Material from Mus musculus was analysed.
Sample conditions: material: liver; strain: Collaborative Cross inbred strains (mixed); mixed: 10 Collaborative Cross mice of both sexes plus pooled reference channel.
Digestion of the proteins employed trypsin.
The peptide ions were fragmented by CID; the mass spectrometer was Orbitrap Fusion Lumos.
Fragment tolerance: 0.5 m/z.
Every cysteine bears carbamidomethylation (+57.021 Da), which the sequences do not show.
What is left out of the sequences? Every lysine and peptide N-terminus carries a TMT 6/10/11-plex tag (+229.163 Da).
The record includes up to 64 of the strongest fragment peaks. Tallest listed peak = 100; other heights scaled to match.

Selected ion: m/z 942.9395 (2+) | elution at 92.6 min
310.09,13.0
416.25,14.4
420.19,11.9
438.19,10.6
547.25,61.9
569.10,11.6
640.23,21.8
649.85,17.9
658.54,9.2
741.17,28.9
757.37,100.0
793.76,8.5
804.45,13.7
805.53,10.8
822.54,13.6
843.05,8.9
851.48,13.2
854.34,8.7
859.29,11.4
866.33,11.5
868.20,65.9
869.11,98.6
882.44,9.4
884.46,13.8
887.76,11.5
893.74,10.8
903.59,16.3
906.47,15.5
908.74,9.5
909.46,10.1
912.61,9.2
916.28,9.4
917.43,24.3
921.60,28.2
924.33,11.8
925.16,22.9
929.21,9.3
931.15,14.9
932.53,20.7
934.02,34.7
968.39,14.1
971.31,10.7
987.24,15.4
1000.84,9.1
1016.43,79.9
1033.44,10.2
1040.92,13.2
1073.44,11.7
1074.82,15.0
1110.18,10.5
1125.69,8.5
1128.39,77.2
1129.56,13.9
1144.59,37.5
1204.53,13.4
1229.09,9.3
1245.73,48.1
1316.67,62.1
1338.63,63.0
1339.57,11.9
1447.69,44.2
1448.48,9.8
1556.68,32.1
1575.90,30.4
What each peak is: 757.37 -> b5, 869.11 -> y8, 1016.43 -> b7, 1128.39 -> y10, 1338.63 -> y12, 1316.67 -> b11, 547.25 -> b3, 1245.73 -> b10, 1447.69 -> b12, 1144.59 -> b9, 934.02 -> precursor-H2O^2+, 1556.68 -> y14, 1575.90 -> b13, 741.17 -> y6, 917.43 -> b6, 640.23 -> y5, 416.25 -> b2, 968.39 -> y9, 1129.56 -> y10 13C, 310.09 -> y2, 420.19 -> y3-H2O, 1339.57 -> y12 13C, 1073.44 -> b8, 569.10 -> y4, 438.19 -> y3
Likeliest peptide: VSMPICVGATAMQCM
Estimated probability: 99%
Other candidates: n/a
PTMs: only the fixed ones
Chemical formula: C74[13C]4H134N19[15N]O23S5
Calculated monoisotopic mass: 1883.8639 Da
Intensity explained: 64%
Cleavages seen: 12 of 14
Measured neutral mass: 1883.864 Da
Cleavage: one end was not made by the enzyme
Residues the ladder does not order: P4-I5, C14-M15